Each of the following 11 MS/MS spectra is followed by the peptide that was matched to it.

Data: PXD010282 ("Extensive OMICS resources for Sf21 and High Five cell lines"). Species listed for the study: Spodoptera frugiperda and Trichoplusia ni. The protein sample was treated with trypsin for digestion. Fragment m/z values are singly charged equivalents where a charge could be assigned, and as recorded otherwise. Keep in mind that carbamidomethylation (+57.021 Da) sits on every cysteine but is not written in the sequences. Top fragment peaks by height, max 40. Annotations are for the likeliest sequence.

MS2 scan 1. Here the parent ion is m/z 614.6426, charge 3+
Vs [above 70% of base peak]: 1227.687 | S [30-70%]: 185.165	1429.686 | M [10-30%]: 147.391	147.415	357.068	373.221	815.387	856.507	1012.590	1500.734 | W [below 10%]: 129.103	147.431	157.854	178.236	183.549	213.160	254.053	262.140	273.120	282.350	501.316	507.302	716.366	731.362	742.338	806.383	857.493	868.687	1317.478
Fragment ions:
mz,ion
129.10,y1-18
185.17,a2
213.16,b2
262.14,y2
731.36,y6
742.34,y13-17^2
806.38,y14-18^2
815.39,y14^2
1429.69,y12
1500.73,y13
ID: VIEAPTDKEQPEKDDK (confidence 0.90)

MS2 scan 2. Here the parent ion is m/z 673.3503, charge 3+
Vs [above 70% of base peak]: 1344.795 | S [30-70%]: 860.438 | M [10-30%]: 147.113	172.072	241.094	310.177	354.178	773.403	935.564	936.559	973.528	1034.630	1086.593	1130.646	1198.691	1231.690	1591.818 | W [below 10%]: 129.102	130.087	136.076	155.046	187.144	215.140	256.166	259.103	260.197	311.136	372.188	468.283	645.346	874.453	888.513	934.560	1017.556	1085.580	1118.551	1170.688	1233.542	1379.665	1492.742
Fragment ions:
mz,ion
129.10,y1-18
130.09,y1-17
147.11,y1
155.05,b2-17
172.07,b2
260.20,y2
311.14,b4-17
874.45,y15^2
1118.55,y9
1379.67,y11
1492.74,y12
1591.82,y13
ID: GNVGVVIFNHSDKDFEIK (confidence 0.90)

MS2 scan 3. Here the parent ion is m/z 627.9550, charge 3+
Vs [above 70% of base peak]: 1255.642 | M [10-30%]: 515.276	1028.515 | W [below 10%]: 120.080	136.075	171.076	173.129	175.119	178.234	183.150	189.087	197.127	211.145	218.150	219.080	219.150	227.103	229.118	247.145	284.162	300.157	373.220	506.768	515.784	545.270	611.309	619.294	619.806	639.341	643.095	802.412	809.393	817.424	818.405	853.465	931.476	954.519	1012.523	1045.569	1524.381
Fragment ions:
mz,ion
175.12,y1
219.08,a2
373.22,y3
545.27,y5
802.41,y8
809.39,y15-18^2
818.41,y15^2
1028.52,y10
ID: DMEPLHMPESGLGDTPR (confidence 0.90)

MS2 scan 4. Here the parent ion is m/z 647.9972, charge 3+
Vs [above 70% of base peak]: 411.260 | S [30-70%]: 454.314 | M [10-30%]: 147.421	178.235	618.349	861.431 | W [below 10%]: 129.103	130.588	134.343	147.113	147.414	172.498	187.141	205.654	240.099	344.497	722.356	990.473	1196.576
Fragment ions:
mz,ion
129.10,y1-18
147.11,y1
618.35,y6
722.36,y13^2
861.43,y8
990.47,y9
1196.58,b10
ID: IKQEPVEQEDQADVSVK (confidence 0.90)

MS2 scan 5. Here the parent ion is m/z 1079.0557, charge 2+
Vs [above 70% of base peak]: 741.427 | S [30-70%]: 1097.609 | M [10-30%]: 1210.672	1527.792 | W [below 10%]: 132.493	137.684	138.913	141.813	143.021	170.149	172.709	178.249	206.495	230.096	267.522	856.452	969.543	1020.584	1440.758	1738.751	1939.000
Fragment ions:
mz,ion
741.43,y6
856.45,y7
969.54,y8
1097.61,y10
1210.67,y11
1440.76,y13
1527.79,y14
ID: LEATSQSTEIGAIDPQDLIR (confidence 0.90)

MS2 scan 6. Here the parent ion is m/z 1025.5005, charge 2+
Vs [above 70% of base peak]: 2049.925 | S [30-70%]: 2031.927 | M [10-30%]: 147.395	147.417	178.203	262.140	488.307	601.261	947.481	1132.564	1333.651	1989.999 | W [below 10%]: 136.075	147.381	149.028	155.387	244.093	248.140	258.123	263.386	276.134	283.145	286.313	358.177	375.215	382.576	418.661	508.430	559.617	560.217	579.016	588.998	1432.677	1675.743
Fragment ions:
mz,ion
248.14,a2
258.12,b2-18
262.14,y2
276.13,b2
358.18,b3-17
488.31,y4
601.26,b5-17
947.48,y8
1132.56,y10
1333.65,y12
ID: QFVNEVNSGQECGIILDK (confidence 0.90)

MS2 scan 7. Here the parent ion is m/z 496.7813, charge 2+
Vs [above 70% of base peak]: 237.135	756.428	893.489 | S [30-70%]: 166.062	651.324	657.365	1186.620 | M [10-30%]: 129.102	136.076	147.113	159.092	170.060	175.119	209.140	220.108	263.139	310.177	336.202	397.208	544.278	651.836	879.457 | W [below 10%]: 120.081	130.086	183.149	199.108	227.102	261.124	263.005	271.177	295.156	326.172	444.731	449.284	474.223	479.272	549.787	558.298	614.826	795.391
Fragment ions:
mz,ion
120.08,imm F
129.10,y1-18
130.09,y1-17
136.08,imm Y
147.11,y1
209.14,a2
237.14,b2
310.18,y2
336.20,b3
397.21,y3
449.28,b4
544.28,y4
657.37,y5
756.43,y6
893.49,y7
ID: VHVIFSYK (confidence 0.99)

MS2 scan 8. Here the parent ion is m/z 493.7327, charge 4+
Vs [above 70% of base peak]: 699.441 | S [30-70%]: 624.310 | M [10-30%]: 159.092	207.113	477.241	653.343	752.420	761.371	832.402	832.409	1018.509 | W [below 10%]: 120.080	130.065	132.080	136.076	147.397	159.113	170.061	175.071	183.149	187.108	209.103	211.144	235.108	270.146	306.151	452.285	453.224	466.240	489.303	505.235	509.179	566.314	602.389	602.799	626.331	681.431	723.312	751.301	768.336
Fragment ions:
mz,ion
120.08,imm F
159.09,imm W
466.24,y9^2
477.24,y5
602.80,y11^2
624.31,y6
761.37,y7
768.34,b6
832.41,y8
1018.51,y10
ID: WDHSLEWSVAHFGSASR (confidence 0.90)

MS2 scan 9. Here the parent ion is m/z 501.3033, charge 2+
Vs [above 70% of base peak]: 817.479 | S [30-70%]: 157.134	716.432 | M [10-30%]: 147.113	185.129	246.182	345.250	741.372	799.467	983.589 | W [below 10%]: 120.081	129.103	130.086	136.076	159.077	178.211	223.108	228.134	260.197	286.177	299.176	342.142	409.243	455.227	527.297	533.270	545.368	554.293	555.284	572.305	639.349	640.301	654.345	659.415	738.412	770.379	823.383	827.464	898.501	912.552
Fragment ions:
mz,ion
129.10,y1-18
130.09,y1-17
147.11,y1
157.13,a2
159.08,internal-TG
185.13,b2
246.18,y2
286.18,b3
345.25,y3
409.24,y8^2
545.37,y5
639.35,b7-18
659.42,y6
716.43,y7
738.41,b8-18
799.47,y8-18
817.48,y8
912.55,y9-18
ID: ALTGNSIVVK (confidence 0.99)

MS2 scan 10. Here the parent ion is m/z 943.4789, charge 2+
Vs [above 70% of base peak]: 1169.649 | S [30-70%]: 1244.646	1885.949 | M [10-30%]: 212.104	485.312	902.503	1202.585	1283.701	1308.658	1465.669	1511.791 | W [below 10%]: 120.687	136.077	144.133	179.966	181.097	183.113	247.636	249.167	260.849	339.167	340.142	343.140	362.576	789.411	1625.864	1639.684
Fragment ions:
mz,ion
136.08,imm Y
212.10,internal-PN
789.41,y7
902.50,y8
1169.65,y11
1283.70,y12
1511.79,y14
1625.86,y15
1885.95,precursor
ID: YPNPMNPAVIGTDVIER (confidence 0.90)

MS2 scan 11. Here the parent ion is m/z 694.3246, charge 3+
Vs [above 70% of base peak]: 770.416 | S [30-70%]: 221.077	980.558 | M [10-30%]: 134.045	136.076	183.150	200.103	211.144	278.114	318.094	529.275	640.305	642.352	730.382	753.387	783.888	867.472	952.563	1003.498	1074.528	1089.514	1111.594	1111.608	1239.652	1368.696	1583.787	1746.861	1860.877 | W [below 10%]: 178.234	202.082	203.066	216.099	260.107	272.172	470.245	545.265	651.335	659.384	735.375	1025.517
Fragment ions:
mz,ion
134.05,y1
136.08,imm Y
183.15,internal-PL-28
202.08,internal-NS
203.07,y2-18
211.14,internal-PL
216.10,internal-TN
221.08,y2
260.11,internal-MQ
278.11,internal-NY
318.09,y3-17
470.25,internal-QPLM
529.28,b4
642.35,b5
735.38,b12^2
753.39,b6-17
770.42,b6
783.89,b13-17^2
867.47,b7
952.56,a8
980.56,b8
1111.59,b9
1239.65,b10
1368.70,b11
1583.79,b13
1746.86,b14
1860.88,b15
ID: KREDLQPLMQETNYNSD (confidence 0.99)